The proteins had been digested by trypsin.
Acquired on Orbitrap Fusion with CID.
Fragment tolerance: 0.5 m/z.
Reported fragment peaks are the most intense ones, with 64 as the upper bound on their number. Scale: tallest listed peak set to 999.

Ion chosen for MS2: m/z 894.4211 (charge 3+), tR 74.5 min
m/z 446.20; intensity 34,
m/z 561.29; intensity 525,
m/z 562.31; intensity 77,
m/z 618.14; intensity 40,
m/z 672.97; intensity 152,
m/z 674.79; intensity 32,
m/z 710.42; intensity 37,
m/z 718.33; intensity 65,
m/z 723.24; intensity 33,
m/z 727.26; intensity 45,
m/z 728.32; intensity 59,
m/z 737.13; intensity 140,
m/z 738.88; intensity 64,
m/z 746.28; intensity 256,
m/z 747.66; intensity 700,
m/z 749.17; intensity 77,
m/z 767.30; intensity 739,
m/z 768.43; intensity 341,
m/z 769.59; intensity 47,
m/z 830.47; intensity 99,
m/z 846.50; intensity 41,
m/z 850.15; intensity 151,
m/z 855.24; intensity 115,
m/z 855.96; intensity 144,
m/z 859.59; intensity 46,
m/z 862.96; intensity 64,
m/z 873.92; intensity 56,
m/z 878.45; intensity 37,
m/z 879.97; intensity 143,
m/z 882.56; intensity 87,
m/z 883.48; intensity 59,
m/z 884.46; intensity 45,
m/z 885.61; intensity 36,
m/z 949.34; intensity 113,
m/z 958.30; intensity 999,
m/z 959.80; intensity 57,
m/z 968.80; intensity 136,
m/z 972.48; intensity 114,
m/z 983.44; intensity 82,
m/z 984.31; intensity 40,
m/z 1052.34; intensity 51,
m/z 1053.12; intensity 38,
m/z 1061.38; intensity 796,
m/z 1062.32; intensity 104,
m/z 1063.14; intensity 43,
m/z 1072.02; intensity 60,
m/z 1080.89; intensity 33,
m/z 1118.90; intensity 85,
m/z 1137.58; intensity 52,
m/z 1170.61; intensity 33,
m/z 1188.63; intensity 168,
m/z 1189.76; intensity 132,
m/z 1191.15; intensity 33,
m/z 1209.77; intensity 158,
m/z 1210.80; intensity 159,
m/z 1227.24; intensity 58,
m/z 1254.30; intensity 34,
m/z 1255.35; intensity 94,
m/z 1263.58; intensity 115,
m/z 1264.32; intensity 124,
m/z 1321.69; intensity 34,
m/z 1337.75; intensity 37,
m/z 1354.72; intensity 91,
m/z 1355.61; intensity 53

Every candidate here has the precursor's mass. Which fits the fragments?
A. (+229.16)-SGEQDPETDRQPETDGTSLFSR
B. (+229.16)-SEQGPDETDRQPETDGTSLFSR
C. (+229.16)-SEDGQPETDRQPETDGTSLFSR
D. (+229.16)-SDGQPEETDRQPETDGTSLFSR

(C)
The matched b and y ions number 19 for A, 20 for B, 24 for C and 18 for D.

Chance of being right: 99%
Assigned peaks: b_2 (446.20), b_3 (561.29), b_3 isotope (562.31), b_10^2+ (672.97), y_6 (710.42), b_11^2+ (737.13), b_5 (746.28), y_13^2+ (747.66), y_7 (767.30), y_7 isotope (768.43), b_13^2+ (850.15), y_15^2+ (855.24), y_8 (882.56), y_8 isotope (883.48), b_15^2+ (958.30), y_17^2+ (968.80), b_7 (972.48), y_9 (983.44), y_9 isotope (984.31), y_19^2+ (1061.38), y_20^2+ (1118.90), b_9-18 (1170.61), b_9 (1188.63), b_9 isotope (1189.76), y_11 (1209.77), b_20^2+ (1210.80), b_21^2+ (1254.30), y_12 (1337.75)